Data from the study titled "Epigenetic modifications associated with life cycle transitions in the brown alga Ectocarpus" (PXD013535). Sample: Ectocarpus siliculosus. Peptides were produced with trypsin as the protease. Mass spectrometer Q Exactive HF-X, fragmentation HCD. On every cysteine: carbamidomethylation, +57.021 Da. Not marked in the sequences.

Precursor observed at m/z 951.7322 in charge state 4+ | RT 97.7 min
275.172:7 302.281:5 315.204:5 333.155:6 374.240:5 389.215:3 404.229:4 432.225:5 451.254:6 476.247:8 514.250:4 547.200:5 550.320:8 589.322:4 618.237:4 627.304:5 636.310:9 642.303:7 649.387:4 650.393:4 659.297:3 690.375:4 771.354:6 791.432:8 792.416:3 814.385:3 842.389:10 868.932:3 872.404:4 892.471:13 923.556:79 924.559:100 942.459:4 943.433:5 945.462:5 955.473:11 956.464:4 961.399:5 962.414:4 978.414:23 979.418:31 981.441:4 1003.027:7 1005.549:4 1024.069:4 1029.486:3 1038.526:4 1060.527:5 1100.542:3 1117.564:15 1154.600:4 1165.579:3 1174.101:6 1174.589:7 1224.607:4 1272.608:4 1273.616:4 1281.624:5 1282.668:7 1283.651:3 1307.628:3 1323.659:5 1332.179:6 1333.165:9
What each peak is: 275.172 y2, 389.215 y4, 476.247 y5, 589.322 y6, 690.375 y7, 791.432 y8, 892.471 y9, 1003.027 y19++, 1005.549 y10, 1060.527 y20++, 1117.564 y21++, 1165.579 y22-NH3++, 1174.101 y22++, 1224.607 y23++, 1281.624 y24++, 1323.659 y25-NH3++, 1332.179 y25++
Top candidate: SVPSSELQEAITNTLNDVGLTEKENELTTTLSGGQK (90%)
Modifications: none | Molecular formula: C159H267N43O64 | Calculated monoisotopic mass: 3802.8960 Da | Mass error: +1.0 ppm | Cleavages seen: 15 of 35 | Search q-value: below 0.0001 | Measured neutral mass: 3802.900 Da